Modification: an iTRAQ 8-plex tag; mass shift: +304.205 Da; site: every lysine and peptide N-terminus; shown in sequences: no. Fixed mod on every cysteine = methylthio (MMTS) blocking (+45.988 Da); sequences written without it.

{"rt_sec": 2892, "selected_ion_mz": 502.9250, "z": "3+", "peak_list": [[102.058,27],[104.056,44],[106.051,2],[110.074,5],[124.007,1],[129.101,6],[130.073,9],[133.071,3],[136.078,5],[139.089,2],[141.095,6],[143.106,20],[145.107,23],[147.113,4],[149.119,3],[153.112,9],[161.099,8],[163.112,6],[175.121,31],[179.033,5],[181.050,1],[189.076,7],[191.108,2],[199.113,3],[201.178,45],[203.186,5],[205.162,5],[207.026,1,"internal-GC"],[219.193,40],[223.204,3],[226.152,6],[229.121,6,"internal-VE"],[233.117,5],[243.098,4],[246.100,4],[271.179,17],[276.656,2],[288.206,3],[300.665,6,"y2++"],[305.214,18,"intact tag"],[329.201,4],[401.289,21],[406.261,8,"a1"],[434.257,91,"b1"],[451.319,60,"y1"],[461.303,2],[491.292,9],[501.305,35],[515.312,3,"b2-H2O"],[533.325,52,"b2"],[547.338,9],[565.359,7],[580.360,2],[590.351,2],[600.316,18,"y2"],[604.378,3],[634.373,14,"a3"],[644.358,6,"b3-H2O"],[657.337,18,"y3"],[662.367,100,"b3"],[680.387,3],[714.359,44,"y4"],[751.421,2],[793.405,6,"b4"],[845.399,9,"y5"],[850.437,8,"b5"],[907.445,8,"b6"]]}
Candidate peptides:
#1 EVEMGGCK, probability 0.99
Molecular formula: C48[13C]14H107N15[15N]2O19S3; Mass error: +2.0 ppm; Explained intensity: 50%; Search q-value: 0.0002; Measured neutral mass: 1505.753 Da

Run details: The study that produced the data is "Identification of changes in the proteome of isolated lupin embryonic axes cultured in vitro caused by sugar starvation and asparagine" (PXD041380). Species listed for the study: Lupinus albus and Lupinus mutabilis. The study asks how sugar starvation and asparagine feeding change the proteome of lupin embryonic axes, with a focus on lipid breakdown, peroxisomes and autophagy. Embryonic axes of white lupin and Andean lupin were isolated from imbibed seeds and cultured for 96 h in the dark on Heller medium with or without 60 mM sucrose, each with or without 35 mM asparagine. Proteins were compared by multiplexed iTRAQ labelling in three independent experiments. Experimental condition: material: embryonic axes; time: 96 h in vitro culture; medium: Heller medium. Digest: trypsin. The experiment used Q Exactive as its mass spectrometer.